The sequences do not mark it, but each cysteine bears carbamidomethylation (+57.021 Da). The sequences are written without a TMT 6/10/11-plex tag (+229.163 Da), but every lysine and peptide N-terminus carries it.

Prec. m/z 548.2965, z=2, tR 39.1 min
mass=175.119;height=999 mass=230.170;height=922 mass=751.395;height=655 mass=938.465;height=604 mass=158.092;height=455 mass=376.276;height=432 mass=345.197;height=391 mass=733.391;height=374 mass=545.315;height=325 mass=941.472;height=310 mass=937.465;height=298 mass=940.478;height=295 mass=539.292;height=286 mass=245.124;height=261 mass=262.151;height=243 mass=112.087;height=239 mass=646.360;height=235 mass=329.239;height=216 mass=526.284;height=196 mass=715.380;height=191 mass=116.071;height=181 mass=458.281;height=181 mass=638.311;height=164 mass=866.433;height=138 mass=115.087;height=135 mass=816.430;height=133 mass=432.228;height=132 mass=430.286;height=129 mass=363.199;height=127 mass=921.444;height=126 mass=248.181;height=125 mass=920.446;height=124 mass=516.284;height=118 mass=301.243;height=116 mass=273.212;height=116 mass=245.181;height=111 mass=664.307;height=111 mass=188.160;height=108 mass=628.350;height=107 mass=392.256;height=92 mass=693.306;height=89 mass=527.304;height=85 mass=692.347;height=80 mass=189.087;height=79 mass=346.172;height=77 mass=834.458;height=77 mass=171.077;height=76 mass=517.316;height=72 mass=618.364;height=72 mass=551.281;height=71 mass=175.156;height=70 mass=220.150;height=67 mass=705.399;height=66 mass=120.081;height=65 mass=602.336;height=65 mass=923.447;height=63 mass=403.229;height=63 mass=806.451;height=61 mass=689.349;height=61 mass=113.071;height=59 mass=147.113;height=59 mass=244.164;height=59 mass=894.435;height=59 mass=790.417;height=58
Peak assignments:
y(1) +R: 175.119
y(2) +S: 262.151
y(3) +T: 363.199
y(5) +TS: 551.281
y(6) +S: 638.311
y(7) +L: 751.395
b(1) +D: 345.197
b(2) +L: 458.281
b(3) +S: 545.315
b(4) +T: 646.360
b(5) +S: 733.391
y(1)-NH3: 158.092
y(2)-NH3: 245.124
y(3)-NH3: 346.172
b(3)-H2O: 527.304
b(4)-H2O: 628.350
b(5)-H2O: 715.380
b(6)-H2O: 816.430
a(2): 430.286
a(3): 517.316
a(4): 618.364
a(5): 705.399
precursor-H2O++: 539.292
ST-H2O internal: 171.077
ST internal: 189.087
imm. R-NH3: 112.087
cleaved tag: 230.170
Ranking:
1) DLSTSTSR | very high, 99%
PTMs: only the fixed ones
Theoretical neutral mass: 1094.5771 Da
Backbone bonds with an ion: 7 of 7
Protein: Zinc finger CCCH domain-containing protein 7A (ZC3H7A, Q8IWR0)
Position in protein: 370-377
Taxon: Homo sapiens
Neutral mass: 1094.578 Da

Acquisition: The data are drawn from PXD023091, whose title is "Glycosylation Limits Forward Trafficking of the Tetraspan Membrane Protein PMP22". The biological material was derived from Homo sapiens. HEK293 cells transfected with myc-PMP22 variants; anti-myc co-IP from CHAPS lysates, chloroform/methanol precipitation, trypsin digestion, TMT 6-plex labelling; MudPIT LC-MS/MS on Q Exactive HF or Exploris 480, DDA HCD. Recorded for this sample: strain: HEK293; material: cell lysate; treatment: anti-myc co-immunoprecipitation (PMP22 bait); extract: anti-myc immunoprecipitate; method: TMT 6-plex, MudPIT LC-MS/MS. Proteins were digested with trypsin. The method of fragmentation was HCD.